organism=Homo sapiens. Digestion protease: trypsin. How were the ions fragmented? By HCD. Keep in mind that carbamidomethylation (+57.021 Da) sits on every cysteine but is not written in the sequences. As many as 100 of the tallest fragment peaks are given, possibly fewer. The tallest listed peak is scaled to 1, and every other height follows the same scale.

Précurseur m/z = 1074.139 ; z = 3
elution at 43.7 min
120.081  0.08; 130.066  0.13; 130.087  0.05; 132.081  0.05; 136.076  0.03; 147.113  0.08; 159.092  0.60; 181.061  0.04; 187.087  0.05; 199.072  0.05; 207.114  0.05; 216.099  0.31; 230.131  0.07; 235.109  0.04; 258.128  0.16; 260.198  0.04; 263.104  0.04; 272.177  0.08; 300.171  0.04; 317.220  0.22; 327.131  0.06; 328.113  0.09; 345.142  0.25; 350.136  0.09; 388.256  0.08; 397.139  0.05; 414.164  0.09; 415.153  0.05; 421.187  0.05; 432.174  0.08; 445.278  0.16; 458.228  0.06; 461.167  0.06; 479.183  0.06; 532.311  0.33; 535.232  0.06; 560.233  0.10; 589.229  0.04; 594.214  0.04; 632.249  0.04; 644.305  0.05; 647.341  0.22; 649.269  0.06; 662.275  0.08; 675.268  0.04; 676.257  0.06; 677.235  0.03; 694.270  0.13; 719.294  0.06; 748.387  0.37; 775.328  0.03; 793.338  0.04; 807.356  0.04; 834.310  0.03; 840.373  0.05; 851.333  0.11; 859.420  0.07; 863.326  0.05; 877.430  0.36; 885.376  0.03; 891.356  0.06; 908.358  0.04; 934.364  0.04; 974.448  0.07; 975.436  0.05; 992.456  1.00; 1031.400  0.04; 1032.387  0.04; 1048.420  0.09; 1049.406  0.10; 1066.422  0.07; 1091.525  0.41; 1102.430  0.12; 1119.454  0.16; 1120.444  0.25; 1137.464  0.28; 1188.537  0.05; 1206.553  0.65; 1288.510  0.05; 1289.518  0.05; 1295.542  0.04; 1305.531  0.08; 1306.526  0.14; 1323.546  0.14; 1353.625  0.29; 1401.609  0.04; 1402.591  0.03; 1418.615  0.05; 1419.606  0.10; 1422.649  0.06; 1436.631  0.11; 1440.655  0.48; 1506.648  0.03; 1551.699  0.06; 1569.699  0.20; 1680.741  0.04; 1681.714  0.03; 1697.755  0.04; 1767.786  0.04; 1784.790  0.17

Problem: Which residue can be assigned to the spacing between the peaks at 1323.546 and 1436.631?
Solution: Delta = 113.085; match: leucine or isoleucine (L/I) (residue mass 113.084).

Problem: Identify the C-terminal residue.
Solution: Lysine, K.

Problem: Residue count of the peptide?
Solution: It has 30 residues.

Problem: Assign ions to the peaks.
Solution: 992.456 = y(10); 1206.553 = y(12); 159.092 = imm. W; 1440.655 = y(14); 1091.525 = y(11); 748.387 = y(8); 877.430 = y(9); 532.311 = y(6); 216.099 = internal SQ; 1353.625 = y(13); 1137.464 = b(11); 1120.444 = b(11)-NH3; 345.142 = internal SQE; 647.341 = y(7); 317.220 = y(3); 1569.699 = y(15); 1784.790 = y(17); 445.278 = y(5); 1119.454 = b(11)-H2O; 1323.546 = b(12); 1306.526 = b(12)-NH3; 851.333 = b(7); 1436.631 = b(13); 1049.406 = b(10)-NH3; 1419.606 = b(13)-NH3; 1048.420 = b(10)-H2O; 350.136 = internal SFD; 272.177 = internal WI-CO; 120.081 = imm. F; 388.256 = y(4); 147.113 = y(1); 432.174 = internal SQES; 1305.531 = b(12)-H2O; 974.448 = y(10)-H2O; 1066.422 = b(10); 859.420 = y(9)-H2O; 230.131 = a(2); 1551.699 = y(15)-H2O; 458.228 = internal ISQE; 1422.649 = y(14)-H2O; 535.232 = b(4); 327.131 = internal SQE-H2O; 649.269 = b(5); 975.436 = y(10)-NH3; 1188.537 = y(12)-H2O; 1418.615 = b(13)-H2O; 421.187 = b(3); 840.373 = y(16)-H2O++; 207.114 = internal AY-CO; 130.087 = y(1)-NH3; 235.109 = internal AY; 1680.741 = y(16)-NH3; 263.104 = internal FD; 300.171 = internal WI; 908.358 = b(8); 632.249 = b(5)-NH3; 1697.755 = y(16); 1295.542 = a(12); 260.198 = y(2); 834.310 = b(7)-NH3; 136.076 = imm. Y

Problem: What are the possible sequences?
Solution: WAYNNSDGGTAWISQESFDVDETDSGAGLK
Est. probability: 99%
Lower-ranked matches: n/a